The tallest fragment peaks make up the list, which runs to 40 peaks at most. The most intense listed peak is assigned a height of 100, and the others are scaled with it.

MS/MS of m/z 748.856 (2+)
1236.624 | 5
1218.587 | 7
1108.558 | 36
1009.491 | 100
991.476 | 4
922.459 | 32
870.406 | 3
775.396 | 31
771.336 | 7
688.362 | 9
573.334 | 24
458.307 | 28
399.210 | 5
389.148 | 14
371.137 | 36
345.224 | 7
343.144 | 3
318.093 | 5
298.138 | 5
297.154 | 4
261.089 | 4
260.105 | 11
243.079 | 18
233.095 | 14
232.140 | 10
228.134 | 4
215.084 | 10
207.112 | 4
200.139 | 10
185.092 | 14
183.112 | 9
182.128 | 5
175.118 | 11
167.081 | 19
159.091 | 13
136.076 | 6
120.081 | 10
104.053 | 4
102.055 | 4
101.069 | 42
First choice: EMQVSFSDDLLGR
Probability correct: 99%
Chemical formula: C63H101N17O23S; Calculated mass: 1495.6977 Da; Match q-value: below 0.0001; Observed mass: 1495.697 Da; Order taken from the database: E1-M2
Peak labels:
102.055 → a1
104.053 → imm. M
120.081 → imm. F
175.118 → y1
200.139 → internal QV-CO
228.134 → internal QV
232.140 → y2
233.095 → a2
243.079 → b2-H2O
260.105 → internal MQ
261.089 → b2
318.093 → internal SDD
345.224 → y3
371.137 → b3-H2O
389.148 → b3
458.307 → y4
573.334 → y5
688.362 → y6
775.396 → y7
922.459 → y8
991.476 → y9-H2O
1009.491 → y9
1108.558 → y10
1236.624 → y11

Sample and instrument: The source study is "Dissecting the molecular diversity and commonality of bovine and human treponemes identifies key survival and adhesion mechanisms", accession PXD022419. Digestion was done with trypsin. Spectrometer: Q Exactive.